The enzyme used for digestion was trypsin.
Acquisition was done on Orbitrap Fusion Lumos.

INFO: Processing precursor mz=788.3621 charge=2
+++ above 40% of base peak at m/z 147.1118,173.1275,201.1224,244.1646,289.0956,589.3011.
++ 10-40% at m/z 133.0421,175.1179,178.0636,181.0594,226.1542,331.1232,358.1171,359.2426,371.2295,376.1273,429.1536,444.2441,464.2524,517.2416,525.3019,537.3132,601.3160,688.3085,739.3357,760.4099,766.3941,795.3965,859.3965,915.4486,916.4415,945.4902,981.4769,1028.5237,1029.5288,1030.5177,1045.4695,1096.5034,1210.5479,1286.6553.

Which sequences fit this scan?
SLTNDWEEHM[+15.9949]AVK
How sure: near certain, 99%
Competing matches: none found

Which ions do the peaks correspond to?
- 173.1275: a2
- 201.1224: b2
- 147.1118: y1
- 795.3965: y7-CH4SO
- 688.3085: y11++
- 1045.4695: y8
- 859.3965: y7
- 331.1232: int TND
- 1096.5034: y9-CH4SO
- 1210.5479: y10-CH4SO
- 464.2524: y4
- 981.4769: y8-CH4SO
- 601.3160: y5
- 537.3132: y5-CH4SO